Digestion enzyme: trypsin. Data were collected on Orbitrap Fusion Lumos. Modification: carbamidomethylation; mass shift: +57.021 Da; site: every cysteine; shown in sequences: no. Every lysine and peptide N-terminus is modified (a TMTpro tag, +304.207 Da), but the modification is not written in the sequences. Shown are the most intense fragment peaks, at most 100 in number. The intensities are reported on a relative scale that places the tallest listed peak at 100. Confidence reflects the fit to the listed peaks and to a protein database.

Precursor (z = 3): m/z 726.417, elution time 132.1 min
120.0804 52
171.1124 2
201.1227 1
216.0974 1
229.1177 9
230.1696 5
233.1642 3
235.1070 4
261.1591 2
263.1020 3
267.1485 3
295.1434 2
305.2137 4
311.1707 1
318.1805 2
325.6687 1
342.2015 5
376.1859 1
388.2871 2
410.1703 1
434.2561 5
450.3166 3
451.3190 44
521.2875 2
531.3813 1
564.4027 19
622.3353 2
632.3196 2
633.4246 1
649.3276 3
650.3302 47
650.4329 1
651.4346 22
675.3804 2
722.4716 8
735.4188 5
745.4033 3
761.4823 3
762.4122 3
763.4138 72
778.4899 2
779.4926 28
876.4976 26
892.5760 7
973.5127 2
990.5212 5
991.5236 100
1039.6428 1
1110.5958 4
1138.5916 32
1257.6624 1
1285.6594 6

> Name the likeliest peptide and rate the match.
1) ESEIIDFFLGASLK | secure

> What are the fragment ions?
- 120.0804: imm F
- 171.1124: int LG
- 201.1227: int SL
- 216.0974: int GAS
- 229.1177: int ID
- 233.1642: int FL-CO
- 235.1070: int DF-CO
- 261.1591: int FL
- 263.1020: int DF
- 267.1485: int FF-CO
- 295.1434: int FF
- 305.2137: intact tag
- 318.1805: int FLG
- 342.2015: int IID
- 376.1859: int IDF
- 410.1703: int DFF
- 434.2561: b1
- 451.3190: y1
- 521.2875: b2
- 564.4027: y2
- 622.3353: a3
- 632.3196: b3-H2O
- 633.4246: y3-H2O
- 650.3302: b3
- 651.4346: y3
- 722.4716: y4
- 735.4188: a4
- 745.4033: b4-H2O
- 761.4823: y5-H2O
- 763.4138: b4
- 779.4926: y5
- 876.4976: b5
- 892.5760: y6
- 973.5127: b6-H2O
- 991.5236: b6
- 1039.6428: y7
- 1110.5958: a7
- 1138.5916: b7
- 1257.6624: a8
- 1285.6594: b8

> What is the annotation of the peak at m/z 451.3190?
The peak at m/z 451.3190 belongs to y1, i.e. the last residue (K), charge 1+.

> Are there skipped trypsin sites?
Count: 0.

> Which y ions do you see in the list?
y1, y2, y3, y4, y5, y6 and y7.

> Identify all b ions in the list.
b1, b2, b3, b4, b5, b6, b7 and b8.